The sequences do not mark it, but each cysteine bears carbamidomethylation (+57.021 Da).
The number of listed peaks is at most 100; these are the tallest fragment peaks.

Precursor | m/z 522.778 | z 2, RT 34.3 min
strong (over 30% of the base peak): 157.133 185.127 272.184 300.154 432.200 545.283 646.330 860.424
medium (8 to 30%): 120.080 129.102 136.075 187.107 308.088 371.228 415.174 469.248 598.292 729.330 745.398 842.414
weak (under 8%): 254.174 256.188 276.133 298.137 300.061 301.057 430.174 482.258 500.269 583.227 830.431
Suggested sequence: ALDVTIPCR
Probability: 0.99
Modified residues: only the fixed ones
Chemical formula: C44H77N13O14S
Explained intensity: 67%
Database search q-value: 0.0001
Order not shown by the fragments: A1-L2, P7-R9
Fragment annotation:
a2: 157.133
b2: 185.127
b3: 300.154
y3-NH3: 415.174
y3: 432.200
b5-H2O: 482.258
b5: 500.269
y4: 545.283
y5: 646.330
y6: 745.398
y7-H2O: 842.414
y7: 860.424

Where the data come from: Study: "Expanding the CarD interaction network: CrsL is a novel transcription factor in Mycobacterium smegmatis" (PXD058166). The sample was taken from Mycolicibacterium smegmatis. Experimental condition: material: cells; genotype: ApeB-FLAG; treatment: anhydrotetracycline induction; dose: 10 ng/mL anhydrotetracycline; time: stationary phase (24 h); medium: Middlebrook 7H9 with 0.2% glycerol and 0.05% Tween 80; extract: anti-FLAG immunoprecipitation eluate. Peptides were produced with trypsin as the protease. The mass spectrometer used was Orbitrap Fusion Lumos, with HCD as the fragmentation method.